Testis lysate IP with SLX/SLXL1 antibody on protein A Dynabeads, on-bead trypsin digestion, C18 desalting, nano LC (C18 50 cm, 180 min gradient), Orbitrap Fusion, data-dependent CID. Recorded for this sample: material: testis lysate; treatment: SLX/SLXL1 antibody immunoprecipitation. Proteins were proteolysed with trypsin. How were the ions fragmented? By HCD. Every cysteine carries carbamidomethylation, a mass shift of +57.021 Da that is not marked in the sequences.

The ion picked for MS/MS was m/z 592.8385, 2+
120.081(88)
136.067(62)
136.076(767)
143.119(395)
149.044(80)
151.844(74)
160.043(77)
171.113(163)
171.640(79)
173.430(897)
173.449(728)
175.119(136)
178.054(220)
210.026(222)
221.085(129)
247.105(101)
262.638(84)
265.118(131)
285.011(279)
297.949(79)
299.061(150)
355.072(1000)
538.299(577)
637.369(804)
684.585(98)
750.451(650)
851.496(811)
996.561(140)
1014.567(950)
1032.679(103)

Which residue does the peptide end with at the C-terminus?
R, arginine.

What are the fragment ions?
175.119: y1
538.299: y4
637.369: y5
750.451: y6
851.496: y7
1014.567: y8
171.113: b2
996.561: y8-H2O
143.119: a2
265.118: int. YT
136.076: Y immonium

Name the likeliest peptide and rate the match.
AVYTLVSLYR
Certainty: confident, 99%

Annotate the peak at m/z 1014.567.
Ion y8 is the peak at m/z 1014.567: the last 8 residues (YTLVSLYR), charge 1+.